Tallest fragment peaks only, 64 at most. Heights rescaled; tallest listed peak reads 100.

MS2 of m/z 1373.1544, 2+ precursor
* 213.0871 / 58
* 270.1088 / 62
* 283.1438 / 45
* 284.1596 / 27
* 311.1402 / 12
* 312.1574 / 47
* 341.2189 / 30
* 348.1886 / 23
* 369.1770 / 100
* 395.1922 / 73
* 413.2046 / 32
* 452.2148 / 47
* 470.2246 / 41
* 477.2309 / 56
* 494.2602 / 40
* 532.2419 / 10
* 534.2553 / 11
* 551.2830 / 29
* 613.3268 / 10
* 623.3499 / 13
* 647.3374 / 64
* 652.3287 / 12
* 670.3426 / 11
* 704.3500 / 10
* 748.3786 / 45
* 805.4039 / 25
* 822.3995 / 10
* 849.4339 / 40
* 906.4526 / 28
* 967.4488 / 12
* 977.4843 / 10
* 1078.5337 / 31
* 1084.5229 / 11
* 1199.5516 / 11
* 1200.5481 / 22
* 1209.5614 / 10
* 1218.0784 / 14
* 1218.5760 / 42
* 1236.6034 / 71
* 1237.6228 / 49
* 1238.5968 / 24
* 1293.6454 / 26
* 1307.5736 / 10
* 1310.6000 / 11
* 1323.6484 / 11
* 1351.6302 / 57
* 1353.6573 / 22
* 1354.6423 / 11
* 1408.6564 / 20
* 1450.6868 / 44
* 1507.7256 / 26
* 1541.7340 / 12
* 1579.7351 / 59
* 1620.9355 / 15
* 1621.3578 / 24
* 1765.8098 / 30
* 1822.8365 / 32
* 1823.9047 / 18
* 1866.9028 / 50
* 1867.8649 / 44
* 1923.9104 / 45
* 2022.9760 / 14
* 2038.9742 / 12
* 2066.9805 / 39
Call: YFPD[+57.0215]VTVTWEVDGTTQTTGIENSK
Reliability: very weak, 35%
Other candidates: YFPDVTVTWEVD[+57.0215]GTTQTTGIENSK (very weak, 20%); YFPDVTVTWE[+57.0215]VDGTTQTTGIENSK (very weak, 10%)
The doubt is over which residue is modified.
Precursor neutral mass: 2744.294 Da
Assignments (first sequence):
m/z 283.14: a2+
m/z 311.14: b2+
m/z 348.19: y3+
m/z 369.18: internal PD[+57.0215]V
m/z 470.22: internal PD[+57.0215]VT
m/z 477.23: y4+
m/z 647.34: y6+
m/z 670.34: internal PD[+57.0215]VTVT
m/z 748.38: y7+
m/z 849.43: y8+
m/z 977.48: y9+
m/z 1078.53: y10+
m/z 1209.56: y22-NH3++
m/z 1218.08: y22++
m/z 1218.58: y12-H2O+
m/z 1236.60: y12+
m/z 1351.63: y13+
m/z 1450.69: y14+
m/z 1579.74: y15+
m/z 1765.81: y16+
m/z 1866.90: y17+
m/z 2066.98: y19+

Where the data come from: Organism of origin: Homo sapiens. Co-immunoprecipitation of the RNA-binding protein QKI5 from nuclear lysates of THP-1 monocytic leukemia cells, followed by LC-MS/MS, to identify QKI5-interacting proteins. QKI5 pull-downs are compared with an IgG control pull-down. Conditions of this sample: strain: THP-1; material: nuclear lysate; treatment: anti-QKI5 immunoprecipitation. Protein digestion was performed with trypsin. How were the spectra acquired? On Q Exactive, using HCD.